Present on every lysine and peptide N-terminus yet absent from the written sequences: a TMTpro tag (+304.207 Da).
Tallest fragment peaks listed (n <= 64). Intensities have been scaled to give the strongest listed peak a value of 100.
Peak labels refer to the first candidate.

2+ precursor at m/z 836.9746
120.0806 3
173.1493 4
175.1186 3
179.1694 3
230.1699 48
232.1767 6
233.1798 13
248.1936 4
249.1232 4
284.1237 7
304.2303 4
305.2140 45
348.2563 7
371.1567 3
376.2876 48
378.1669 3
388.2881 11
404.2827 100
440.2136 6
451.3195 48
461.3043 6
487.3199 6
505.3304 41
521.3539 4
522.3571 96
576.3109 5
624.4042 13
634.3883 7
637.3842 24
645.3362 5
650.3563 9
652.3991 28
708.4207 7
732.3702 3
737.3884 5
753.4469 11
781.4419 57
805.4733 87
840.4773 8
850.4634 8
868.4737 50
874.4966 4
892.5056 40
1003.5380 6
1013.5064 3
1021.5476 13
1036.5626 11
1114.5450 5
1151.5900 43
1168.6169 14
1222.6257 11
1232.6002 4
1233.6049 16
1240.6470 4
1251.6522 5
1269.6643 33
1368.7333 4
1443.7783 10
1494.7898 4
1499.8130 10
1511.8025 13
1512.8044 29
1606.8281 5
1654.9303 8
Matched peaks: 451.3195: y1, 522.3571: y2, 637.3842: y3, 708.4207: y4, 805.4733: y5, 892.5056: y6, 1021.5476: y7, 1168.6169: y8, 1269.6643: y9, 404.2827: b1, 505.3304: b2, 652.3991: b3, 781.4419: b4, 868.4737: b5, 1036.5626: b7, 1151.5900: b8, 1222.6257: b9, 874.4966: y6-H2O, 1003.5380: y7-H2O, 1251.6522: y9-H2O, 487.3199: b2-H2O, 634.3883: b3-H2O, 850.4634: b5-H2O, 376.2876: a1, 624.4042: a3, 753.4469: a4, 840.4773: a5, 249.1232: internal-TF, 284.1237: internal-PAD, 371.1567: internal-SPAD, 378.1669: internal-TFE, 120.0806: imm. F, 305.2140: intact tag
Suggested sequence: VTFESPADAK (almost certain, 99%)
Explained intensity: 77%
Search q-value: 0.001
Termini: one end was not made by the enzyme

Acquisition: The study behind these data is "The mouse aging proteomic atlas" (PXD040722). organism=Mus musculus. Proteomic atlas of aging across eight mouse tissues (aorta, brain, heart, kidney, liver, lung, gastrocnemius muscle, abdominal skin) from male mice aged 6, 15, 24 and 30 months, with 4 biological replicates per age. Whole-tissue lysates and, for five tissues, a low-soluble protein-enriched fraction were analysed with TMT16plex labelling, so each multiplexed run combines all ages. Experimental condition: strain: C57BL/6J; genotype: wild type; mixed in run: ages 6, 15, 24 and 30 months. For digestion, trypsin was used. Instrument for these spectra: Orbitrap Fusion Lumos.